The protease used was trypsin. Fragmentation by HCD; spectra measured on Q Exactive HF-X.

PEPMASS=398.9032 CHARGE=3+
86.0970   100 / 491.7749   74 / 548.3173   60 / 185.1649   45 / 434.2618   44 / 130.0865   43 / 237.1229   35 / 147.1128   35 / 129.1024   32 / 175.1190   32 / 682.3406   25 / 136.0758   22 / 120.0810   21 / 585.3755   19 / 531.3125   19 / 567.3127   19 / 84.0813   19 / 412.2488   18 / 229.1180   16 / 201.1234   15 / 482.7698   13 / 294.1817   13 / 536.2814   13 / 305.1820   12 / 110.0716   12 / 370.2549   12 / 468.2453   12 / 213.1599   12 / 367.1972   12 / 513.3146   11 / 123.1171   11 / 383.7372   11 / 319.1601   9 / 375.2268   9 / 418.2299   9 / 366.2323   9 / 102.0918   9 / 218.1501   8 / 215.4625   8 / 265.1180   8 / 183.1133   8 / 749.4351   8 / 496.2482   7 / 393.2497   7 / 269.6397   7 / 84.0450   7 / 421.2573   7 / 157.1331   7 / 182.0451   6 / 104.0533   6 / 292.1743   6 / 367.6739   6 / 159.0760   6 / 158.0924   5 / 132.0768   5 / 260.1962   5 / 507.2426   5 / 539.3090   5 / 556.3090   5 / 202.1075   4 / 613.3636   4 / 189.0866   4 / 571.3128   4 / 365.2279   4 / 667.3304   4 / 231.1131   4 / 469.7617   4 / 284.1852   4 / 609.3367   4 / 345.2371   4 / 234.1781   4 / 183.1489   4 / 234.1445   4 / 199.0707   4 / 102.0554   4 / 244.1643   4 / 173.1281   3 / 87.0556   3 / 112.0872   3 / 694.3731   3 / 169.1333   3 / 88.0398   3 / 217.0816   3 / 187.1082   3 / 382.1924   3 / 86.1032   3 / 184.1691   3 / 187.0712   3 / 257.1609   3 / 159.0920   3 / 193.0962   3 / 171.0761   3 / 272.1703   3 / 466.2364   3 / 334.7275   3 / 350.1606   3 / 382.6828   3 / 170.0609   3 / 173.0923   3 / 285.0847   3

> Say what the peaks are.
y1 at 175.1190, y5 at 513.3146, y5++ at 257.1609, y7++ at 383.7372, y8++ at 434.2618, y9++ at 491.7749, y10++ at 548.3173, b2 at 213.1599, y1-NH3 at 158.0924, y7-NH3 at 749.4351, y7-NH3++ at 375.2268, y9-H2O++ at 482.7698, y10-H2O++ at 539.3090, a2 at 185.1649, imm. L/I at 86.0970, imm. D at 88.0398, imm. R-NH3 at 112.0872

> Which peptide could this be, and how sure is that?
{"VLDTPRPAAVR": "confident, 99%"}
Another precursor seems to contribute: TYLVGDK/2 at m/z 398.22, with y1 at 147.1128, b2 at 265.1180, y3 at 319.1601, y4 at 418.2299, y5 at 531.3125, y6 at 694.3731